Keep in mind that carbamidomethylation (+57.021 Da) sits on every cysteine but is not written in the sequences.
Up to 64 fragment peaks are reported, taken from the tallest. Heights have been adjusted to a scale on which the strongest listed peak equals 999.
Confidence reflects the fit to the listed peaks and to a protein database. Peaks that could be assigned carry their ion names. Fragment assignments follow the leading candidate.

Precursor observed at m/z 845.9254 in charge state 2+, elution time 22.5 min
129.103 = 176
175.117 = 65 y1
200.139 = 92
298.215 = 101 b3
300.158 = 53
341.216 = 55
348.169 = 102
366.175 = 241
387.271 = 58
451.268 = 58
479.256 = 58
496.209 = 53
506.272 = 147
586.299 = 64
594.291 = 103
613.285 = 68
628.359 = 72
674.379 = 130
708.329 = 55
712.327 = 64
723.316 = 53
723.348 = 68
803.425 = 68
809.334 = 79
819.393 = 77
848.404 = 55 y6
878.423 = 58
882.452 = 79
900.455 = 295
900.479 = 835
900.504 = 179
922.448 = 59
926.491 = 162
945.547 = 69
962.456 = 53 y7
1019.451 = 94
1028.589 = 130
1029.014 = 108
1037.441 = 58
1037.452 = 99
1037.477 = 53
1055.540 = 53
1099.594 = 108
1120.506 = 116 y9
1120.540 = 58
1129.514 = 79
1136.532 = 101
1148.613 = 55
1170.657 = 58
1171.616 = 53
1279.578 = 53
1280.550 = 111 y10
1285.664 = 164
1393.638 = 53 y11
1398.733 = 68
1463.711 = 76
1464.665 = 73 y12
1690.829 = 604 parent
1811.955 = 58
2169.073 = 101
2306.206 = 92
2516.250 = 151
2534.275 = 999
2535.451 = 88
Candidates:
1. ILALCTGNHELYMR, probability 0.90
Modifications: only the fixed ones; Elemental formula: C73H119N21O21S2; Explained intensity: 16%; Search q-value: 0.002; Precursor neutral mass: 1689.836 Da; Residues whose order the peaks leave open: T6-G7, H9-M13

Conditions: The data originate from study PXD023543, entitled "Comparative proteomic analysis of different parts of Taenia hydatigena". Source organism: Taenia hydatigena. Protease for the digest: trypsin. Mass spectrometer: TripleTOF 5600.